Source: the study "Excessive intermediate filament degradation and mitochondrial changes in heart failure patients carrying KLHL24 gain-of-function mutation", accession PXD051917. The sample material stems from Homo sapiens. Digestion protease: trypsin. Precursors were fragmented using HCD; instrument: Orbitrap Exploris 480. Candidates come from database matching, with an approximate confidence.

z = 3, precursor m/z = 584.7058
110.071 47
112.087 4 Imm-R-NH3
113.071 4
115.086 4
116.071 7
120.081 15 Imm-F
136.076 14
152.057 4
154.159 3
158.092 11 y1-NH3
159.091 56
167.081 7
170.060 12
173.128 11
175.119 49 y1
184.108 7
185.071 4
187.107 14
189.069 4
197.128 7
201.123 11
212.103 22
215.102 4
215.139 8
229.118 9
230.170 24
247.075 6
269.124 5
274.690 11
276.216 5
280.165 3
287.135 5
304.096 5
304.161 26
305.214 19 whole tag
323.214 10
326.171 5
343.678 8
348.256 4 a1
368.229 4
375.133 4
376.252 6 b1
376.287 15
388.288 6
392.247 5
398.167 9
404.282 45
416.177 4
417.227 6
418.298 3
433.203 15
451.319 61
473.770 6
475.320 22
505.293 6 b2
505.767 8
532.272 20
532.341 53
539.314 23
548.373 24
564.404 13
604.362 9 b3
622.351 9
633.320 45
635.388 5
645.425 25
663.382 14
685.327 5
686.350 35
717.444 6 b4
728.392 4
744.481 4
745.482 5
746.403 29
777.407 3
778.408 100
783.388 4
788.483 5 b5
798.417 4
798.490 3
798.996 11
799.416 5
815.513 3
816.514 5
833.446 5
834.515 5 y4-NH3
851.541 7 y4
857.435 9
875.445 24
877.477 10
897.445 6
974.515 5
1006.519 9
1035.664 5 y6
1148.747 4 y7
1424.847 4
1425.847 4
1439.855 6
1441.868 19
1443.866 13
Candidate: [+304.2071]-AEVLALPFK[+304.2071]R
Confidence in the match: 0.90
Modifications: a TMTpro tag on the N-terminus and a TMTpro tag on K9
Share of listed intensity explained: 12%
Bond coverage: 7 of 9
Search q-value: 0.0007
Order taken from the database: P7-K9
Probable co-eluting peptide: [+304.2071]-VAGMDVELTVEER [z=3] - y2 304.16, y3 433.20, b2 475.32, y4 532.27, b3 532.34, y5 633.32, b4 663.38, y6 746.40, b5 778.41, y7 875.45, b6 877.48, y8 974.52, b7 1006.52